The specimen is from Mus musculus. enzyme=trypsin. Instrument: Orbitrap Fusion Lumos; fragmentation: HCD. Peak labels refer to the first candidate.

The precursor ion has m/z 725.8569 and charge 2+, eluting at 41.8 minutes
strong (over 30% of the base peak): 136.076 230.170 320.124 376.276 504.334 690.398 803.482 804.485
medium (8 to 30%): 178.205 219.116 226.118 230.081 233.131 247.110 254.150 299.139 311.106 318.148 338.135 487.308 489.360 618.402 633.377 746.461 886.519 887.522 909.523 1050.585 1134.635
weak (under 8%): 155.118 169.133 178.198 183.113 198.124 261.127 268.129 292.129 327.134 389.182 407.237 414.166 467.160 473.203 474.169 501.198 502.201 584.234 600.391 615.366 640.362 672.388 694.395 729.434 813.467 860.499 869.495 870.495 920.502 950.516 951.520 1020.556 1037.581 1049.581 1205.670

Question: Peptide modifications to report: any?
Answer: Yes, specifically oxidation on M5 and a TMT 6/10/11-plex tag on K10.

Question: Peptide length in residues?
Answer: Length: 10 residues.

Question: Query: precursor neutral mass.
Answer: Multiplying (m/z − 1.00728) by 2 gives a neutral mass of 1449.699 Da.

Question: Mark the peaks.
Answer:
y1+ +K[TMT6plex]	376.276
y2+ +Q	504.334
y3+ +E	633.377
y4+ +G	690.398
y5+ +I	803.482
y6+ +M[Oxidation]	950.516
b3+ +SSY	338.135
b4+ +Y	501.198
y2-NH3+	487.308
y3-H2O+	615.366
y4-H2O+	672.388
y6-CH4SO+	886.519
y7-CH4SO+	1049.581
b3-H2O+	320.124
b5-CH4SO+	584.234
a4+	473.203
internal-M[Oxidation]I-CO	233.131
internal-M[Oxidation]I	261.127
internal-YY-CO	299.139
internal-YM[Oxidation]	311.106
internal-M[Oxidation]IG	318.148
internal-YY	327.134
internal-SYY	414.166
internal-YYM[Oxidation]	474.169
imm. Y	136.076
intact tag	230.170

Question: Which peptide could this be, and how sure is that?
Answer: SSYYM[Oxidation]IGEQK[TMT6plex]
Confidence: very strong
Other possibilities: none found

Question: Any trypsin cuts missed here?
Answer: Missed sites: 0.

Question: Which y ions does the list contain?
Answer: y1, y2, y3, y4, y5 and y6.

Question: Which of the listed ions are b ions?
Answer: b3 and b4.